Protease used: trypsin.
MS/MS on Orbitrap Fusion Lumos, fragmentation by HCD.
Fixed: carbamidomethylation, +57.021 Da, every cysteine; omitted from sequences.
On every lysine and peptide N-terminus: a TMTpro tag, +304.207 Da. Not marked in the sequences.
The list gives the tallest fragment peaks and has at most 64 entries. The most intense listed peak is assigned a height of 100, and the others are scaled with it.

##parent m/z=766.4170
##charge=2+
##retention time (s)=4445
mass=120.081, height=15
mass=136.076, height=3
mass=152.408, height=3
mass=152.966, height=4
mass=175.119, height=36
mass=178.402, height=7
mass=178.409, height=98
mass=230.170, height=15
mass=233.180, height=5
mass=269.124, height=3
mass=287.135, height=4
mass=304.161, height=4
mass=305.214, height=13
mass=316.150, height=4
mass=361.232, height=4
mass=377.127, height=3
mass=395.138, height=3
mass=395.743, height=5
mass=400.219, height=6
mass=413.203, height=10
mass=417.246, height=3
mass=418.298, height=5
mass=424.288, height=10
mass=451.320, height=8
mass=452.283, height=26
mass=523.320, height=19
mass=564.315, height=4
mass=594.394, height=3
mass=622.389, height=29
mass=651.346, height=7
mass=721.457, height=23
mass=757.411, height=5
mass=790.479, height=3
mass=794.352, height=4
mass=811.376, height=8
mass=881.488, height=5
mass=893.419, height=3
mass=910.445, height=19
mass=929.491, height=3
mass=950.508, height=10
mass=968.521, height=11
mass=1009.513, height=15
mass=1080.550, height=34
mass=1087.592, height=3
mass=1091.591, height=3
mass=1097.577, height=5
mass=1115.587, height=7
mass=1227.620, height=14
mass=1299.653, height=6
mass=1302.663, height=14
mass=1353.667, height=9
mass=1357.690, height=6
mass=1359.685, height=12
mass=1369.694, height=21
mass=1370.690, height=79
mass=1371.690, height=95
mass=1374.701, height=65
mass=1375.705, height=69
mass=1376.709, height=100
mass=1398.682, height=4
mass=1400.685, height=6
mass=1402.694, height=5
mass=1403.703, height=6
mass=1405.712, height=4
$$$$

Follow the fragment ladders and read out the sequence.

Precursor neutral mass is 1530.819 Da (m/z 766.4170, charge state 2+).

The y series goes from the C-terminus, and its starting value is water plus a proton (19.018):
y1 175.119: +156.101 = R
y2 304.161: +129.042 = E
y3 417.246: +113.085 = L/I
y4 564.315: +147.069 = F
y5 651.346: +87.031 = S
y6 811.376: +160.030 = C(+57.02)
y7 910.445: +99.069 = V
y8 1009.513: +99.068 = V
y9 1080.550: +71.037 = A
Subtract the last y ion from the whole peptide (MH+): 451.28 = F with the terminal +304.21

b ladder (N-terminus first), start = proton (1.007):
b1 452.283: +451.276 = F with the terminal +304.21
b2 523.320: +71.037 = A
b3 622.389: +99.069 = V
b4 721.457: +99.068 = V
b5 881.488: +160.031 = C(+57.02)
b6 968.521: +87.033 = S
b7 1115.587: +147.066 = F
From the last b ion to the whole peptide (MH+ - H2O): 398.23 = a gap, left open

Spectrum assigned to FAVVCSFLER (calc. 1530.819 Da). The mass differences alone cannot distinguish L from I.

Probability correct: 99%
Peaks accounted for: 120.08 is imm. F; 175.12 is y1; 287.14 is y2-NH3; 304.16 is y2; 305.21 is cleaved tag; 377.13 is internal CSF-H2O; 395.14 is internal CSF; 400.22 is y3-NH3; 417.25 is y3; 424.29 is a1; 452.28 is b1; 523.32 is b2; 564.32 is y4; 594.39 is a3; 622.39 is b3; 651.35 is y5; 721.46 is b4; 757.41 is parent-H2O(2+); 794.35 is y6-NH3; 811.38 is y6; 881.49 is b5; 893.42 is y7-NH3; 910.45 is y7; 950.51 is b6-H2O; 968.52 is b6; 1009.51 is y8; 1080.55 is y9; 1087.59 is a7; 1097.58 is b7-H2O; 1115.59 is b7